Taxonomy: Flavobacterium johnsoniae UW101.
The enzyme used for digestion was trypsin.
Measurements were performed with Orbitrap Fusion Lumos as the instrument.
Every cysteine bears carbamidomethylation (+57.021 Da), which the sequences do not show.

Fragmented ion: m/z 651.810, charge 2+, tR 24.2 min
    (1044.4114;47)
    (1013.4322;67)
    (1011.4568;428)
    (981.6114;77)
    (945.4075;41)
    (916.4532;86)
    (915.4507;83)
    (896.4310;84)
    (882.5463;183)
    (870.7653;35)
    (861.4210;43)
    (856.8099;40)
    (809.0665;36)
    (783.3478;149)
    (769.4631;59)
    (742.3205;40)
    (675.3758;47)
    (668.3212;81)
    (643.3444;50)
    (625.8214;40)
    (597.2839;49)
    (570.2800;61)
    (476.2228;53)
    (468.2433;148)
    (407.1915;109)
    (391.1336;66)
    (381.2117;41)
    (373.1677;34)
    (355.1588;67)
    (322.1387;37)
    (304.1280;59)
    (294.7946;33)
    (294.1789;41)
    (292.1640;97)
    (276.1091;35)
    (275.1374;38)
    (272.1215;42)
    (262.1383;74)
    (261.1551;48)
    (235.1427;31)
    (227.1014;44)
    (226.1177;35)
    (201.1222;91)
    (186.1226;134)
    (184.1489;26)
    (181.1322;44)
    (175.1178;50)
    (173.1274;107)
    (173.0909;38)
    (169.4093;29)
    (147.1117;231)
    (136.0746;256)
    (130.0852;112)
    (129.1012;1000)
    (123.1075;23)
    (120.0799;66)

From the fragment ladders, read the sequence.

With m/z 651.810 and charge 2+, the precursor has a neutral mass of 1301.605 Da.

Series: y; read from: C-terminus; start: water plus a proton (19.018):
y1 147.1117: +128.0939 = K
y2 294.1789: +147.0672 = F
y3 381.2117: +87.0328 = S
y4 468.2433: +87.0316 = S
y5 597.2839: +129.0406 = E
y6 668.3212: +71.0373 = A
y7 783.3478: +115.0266 = D
y8 896.4310: +113.0832 = L/I
y9 1011.4568: +115.0258 = D
Subtract the last y ion from the whole peptide (MH+): 291.16 = a gap that could be K + Y

b ladder from the N-terminus, baseline proton = 1.007:
b2 292.1640: +291.1567 = a gap that could be K + Y
b3 407.1915: +115.0275 = D

The steps fix (291.1567 Da)DLDAESSFK, where a mass stands for residues that they leave open. L = Leu or Ile.

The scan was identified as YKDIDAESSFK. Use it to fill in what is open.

The gap of 291.1567 is YK, calculated 291.158.
Its calculated mass is 1301.614 Da, and the precursor gives 1301.605.

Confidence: very high, 99%
Peak labels: y1 +K 147.1117, y2 +F 294.1789, y3 +S 381.2117, y4 +S 468.2433, y5 +E 597.2839, y6 +A 668.3212, y7 +D 783.3478, y8 +I 896.4310, y9 +D 1011.4568, y10++ +K 570.2800, b2 +YK 292.1640, b3 +D 407.1915, y1-H2O 129.1012, y1-NH3 130.0852, b2-NH3 275.1374, int. SSF-H2O 304.1280, int. SSF 322.1387, imm. F 120.0799, imm. Y 136.0746